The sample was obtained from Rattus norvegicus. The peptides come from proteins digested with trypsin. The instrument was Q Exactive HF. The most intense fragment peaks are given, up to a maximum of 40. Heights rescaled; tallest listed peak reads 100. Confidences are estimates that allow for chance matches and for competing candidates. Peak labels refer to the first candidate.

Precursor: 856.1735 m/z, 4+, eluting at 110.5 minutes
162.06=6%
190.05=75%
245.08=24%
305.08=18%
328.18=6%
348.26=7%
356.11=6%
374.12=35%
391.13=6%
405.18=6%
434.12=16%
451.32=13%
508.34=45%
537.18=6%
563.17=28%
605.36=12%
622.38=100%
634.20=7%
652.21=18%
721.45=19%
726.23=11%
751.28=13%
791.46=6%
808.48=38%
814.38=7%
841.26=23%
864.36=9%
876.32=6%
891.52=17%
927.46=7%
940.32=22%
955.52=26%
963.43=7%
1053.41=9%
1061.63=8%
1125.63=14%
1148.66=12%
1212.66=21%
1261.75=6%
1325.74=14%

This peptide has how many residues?
28 residues in total.

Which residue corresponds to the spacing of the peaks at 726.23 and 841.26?
The two peaks differ by 115.03; this matches aspartate (D), residue mass 115.03.

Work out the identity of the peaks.
a(1) = 162.06, b(1) = 190.05, int(DE) = 245.08, b(2) = 305.08, int(DVI) = 328.18, int(DEE-H2O) = 356.11, int(DEE) = 374.12, int(TEC[Carbamidomethyl]) = 391.13, int(SGIM[Oxidation]) = 405.18, b(3) = 434.12, y(1) = 451.32, y(2) = 508.34, int(DEEY) = 537.18, b(4) = 563.17, y(3)-NH3 = 605.36, y(3) = 622.38, y(4) = 721.45, b(5) = 726.23, y(5)-NH3 = 791.46, y(5) = 808.48, b(6) = 841.26, b(7)-CH4SO = 876.32, y(6)-CH4SO = 891.52, b(7) = 940.32, y(6) = 955.52, b(8) = 1053.41, y(8)-CH4SO = 1061.63, y(8) = 1125.63, y(9)-CH4SO = 1148.66, y(9) = 1212.66, y(10)-CH4SO = 1261.75, y(10) = 1325.74

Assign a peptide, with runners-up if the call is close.
1. [Acetyl]-M[Oxidation]DEEYDVIVLGTGLTEC[Carbamidomethyl]ILSGIM[Oxidation]SVNGK[TMTpro]	99%

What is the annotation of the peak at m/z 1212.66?
m/z 1212.66 is due to y(9), that is, the last 9 residues (SGIMSVNGK), charge 1+.

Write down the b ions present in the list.
b1, b2, b3, b4, b5, b6, b7 and b8.

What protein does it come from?
Rab GDP dissociation inhibitor alpha (Gdi1, P50398), residues 1 to 28.